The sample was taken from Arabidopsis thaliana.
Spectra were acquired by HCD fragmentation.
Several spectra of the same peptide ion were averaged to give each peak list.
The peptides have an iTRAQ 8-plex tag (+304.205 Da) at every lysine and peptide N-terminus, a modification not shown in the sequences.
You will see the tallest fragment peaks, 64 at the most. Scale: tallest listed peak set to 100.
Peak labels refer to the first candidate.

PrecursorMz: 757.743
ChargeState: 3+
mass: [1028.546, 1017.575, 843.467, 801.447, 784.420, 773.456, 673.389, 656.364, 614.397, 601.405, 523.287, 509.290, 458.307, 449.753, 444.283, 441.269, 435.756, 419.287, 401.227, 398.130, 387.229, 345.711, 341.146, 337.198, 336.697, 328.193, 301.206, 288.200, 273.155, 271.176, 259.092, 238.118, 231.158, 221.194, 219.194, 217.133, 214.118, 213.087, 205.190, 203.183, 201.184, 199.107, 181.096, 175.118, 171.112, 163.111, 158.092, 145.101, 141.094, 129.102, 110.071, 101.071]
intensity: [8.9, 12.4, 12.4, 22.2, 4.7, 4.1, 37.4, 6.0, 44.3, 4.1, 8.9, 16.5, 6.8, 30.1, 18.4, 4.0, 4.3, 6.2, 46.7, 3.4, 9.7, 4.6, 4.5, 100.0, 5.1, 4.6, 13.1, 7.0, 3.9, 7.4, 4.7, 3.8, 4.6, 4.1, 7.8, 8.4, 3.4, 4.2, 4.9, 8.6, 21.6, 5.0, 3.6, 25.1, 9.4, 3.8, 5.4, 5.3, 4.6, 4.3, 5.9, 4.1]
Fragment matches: {"y1 +R": 175.118, "y2 +L": 288.200, "y4 +GL": 458.307, "y6 +GV": 614.397, "y9 +GGD": 843.467, "y11 +GQ": 1028.546, "b1++ +R": 231.158, "b3 +PD": 673.389, "b3++": 337.198, "b4 +Q": 801.447, "b4++": 401.227, "b5++ +P": 449.753, "b6++ +F": 523.287, "y1-NH3": 158.092, "y2-NH3": 271.176, "b3-NH3": 656.364, "b3-H2O++": 328.193, "b4-NH3": 784.420, "a4": 773.456, "GL internal": 171.112, "PT-H2O internal": 181.096, "PT internal": 199.107, "PD internal": 213.087, "GVG internal": 214.118, "PDQ internal": 341.146, "imm Q": 101.071}
Match: RPDQPFPTGQGGDGVGLLR
Est. probability: 99%
Competing matches: none in contention
Chemical formula: C92[13C]7H159N30[15N]O30
Explained intensity: 69%
Cleavages seen: 11 of 18